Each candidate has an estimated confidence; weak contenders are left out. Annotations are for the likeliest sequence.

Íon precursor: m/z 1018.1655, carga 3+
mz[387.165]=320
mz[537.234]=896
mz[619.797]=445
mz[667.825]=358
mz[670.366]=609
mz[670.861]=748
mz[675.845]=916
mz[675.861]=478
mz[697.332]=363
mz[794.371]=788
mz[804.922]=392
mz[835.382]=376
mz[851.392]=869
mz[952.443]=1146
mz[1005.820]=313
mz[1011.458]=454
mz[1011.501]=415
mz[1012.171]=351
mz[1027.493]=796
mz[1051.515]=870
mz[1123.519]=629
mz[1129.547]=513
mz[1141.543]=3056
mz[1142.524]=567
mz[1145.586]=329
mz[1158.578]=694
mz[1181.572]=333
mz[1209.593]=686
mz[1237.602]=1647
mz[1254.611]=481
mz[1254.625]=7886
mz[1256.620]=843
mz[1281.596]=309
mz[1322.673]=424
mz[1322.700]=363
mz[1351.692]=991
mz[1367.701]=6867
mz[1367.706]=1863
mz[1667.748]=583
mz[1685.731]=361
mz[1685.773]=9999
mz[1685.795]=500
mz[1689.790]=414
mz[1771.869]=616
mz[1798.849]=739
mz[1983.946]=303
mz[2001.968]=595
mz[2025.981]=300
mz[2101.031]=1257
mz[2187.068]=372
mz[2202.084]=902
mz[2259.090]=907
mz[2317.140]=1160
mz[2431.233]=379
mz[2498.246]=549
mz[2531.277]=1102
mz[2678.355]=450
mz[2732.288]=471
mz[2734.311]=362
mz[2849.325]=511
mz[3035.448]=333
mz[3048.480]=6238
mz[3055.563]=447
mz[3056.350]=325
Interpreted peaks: 537.23 [y5]; 675.85 [b13-NH3(2+)]; 794.37 [y8]; 851.39 [y9]; 952.44 [y10]; 1027.49 [b10]; 1051.52 [y11]; 1123.52 [b11-H2O]; 1141.54 [b11]; 1158.58 [b23(2+)]; 1237.60 [b12-NH3]; 1254.63 [b12]; 1281.60 [y13]; 1367.71 [b13]; 1667.75 [y17-H2O]; 1685.77 [y17]; 1771.87 [b17]; 1798.85 [y18]; 1983.95 [b19-H2O]; 2001.97 [b19]; 2025.98 [y20]; 2101.03 [b20]; 2202.08 [b21]; 2259.09 [b22]; 2498.25 [b25-H2O]; 2734.31 [b27]; 2849.33 [b28]
Possible sequences:
1. GFHINSSGNLNLIPGSYTEVTGGTVSMDGK - high
Modifications: none; Error: +4.6 ppm; Intensity explained: 57%; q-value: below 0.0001; Neutral mass: 3051.475 Da; Order not shown by the fragments: G1-L10, P14-Y17, T18-E19, T24-V25, S26-M27, G29-K30

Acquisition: Biological source: Chryseobacterium nematophagum. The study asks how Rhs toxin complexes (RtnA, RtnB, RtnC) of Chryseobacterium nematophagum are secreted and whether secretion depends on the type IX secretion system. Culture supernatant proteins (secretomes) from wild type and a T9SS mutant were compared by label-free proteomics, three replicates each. Recorded for this sample: material: culture supernatant (secreted proteins); genotype: wild type; time: overnight culture; extract: TCA precipitation. Protease for the digest: trypsin. The instrument in this experiment was timsTOF HT.